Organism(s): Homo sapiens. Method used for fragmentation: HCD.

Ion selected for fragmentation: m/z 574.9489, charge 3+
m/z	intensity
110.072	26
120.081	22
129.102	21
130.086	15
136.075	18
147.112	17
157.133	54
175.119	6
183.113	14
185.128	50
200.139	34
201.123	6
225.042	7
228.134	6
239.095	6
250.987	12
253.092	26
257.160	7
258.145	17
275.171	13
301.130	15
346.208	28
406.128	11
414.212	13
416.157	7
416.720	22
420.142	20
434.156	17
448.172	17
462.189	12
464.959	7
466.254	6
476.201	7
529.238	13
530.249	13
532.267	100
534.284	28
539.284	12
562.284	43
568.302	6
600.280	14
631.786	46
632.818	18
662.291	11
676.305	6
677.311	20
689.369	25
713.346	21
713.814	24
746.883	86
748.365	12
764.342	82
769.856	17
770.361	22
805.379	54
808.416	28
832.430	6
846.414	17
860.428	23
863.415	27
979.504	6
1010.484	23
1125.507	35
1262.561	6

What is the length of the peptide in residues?
It has 15 residues.

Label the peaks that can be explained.
147.112 is y1 +K, 275.171 is y2 +Q, 346.208 is y3 +A, 562.284 is y5 +SE, 677.311 is y6 +D, 764.342 is y7 +S, 863.415 is y8 +V, 1010.484 is y9 +F, 1125.507 is y10 +D, 1262.561 is y11 +H, 631.786 is y11^2, 769.856 is y13^2 +LY, 805.379 is y14^2 +A, 185.128 is b2 +IA, 860.428 is b7, 129.102 is y1-H2O, 130.086 is y1-NH3, 257.160 is y2-H2O, 258.145 is y2-NH3, 157.133 is a2, 832.430 is a7, 253.092 is internal HD, 301.130 is internal YH, 414.212 is internal LYH, 416.157 is internal YHD, 529.238 is internal LYHD, 110.072 is imm H, 120.081 is imm F, 136.075 is imm Y, 770.361 is y13^2 isotope

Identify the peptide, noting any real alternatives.
IALYHDFVSDSEAQK
Chance of being right: 99%

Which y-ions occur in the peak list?
y1, y2, y3, y5, y6, y7, y8, y9, y10, y11, y13 and y14.

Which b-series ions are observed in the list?
b2 and b7.

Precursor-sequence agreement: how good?
Calc. m/z 574.9493, error -0.7 ppm.